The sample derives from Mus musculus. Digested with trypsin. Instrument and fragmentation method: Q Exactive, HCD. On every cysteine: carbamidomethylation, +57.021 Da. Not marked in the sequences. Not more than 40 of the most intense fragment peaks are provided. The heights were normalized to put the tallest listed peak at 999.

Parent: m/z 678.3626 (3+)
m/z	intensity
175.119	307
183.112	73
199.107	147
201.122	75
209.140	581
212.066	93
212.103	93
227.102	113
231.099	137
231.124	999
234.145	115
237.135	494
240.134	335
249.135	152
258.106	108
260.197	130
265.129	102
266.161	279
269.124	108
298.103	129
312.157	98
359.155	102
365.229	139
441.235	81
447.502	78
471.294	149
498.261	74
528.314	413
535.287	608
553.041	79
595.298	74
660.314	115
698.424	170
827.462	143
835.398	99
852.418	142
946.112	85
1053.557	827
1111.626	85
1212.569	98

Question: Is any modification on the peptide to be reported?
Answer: No, there is none to report.

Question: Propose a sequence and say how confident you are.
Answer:
* KHVTEQEKPEEGLGPNIK (0.99)

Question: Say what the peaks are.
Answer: 260.197 [y2] | 471.294 [y4] | 528.314 [y5] | 698.424 [y7] | 827.462 [y8] | 1053.557 [y10] | 266.161 [b2] | 365.229 [b3] | 852.418 [b7] | 249.135 [b2-NH3] | 835.398 [b7-NH3] | 595.298 [b10-NH3++] | 269.124 [int. GPN] | 359.155 [int. TEQ]

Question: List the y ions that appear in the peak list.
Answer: y2, y4, y5, y7, y8 and y10.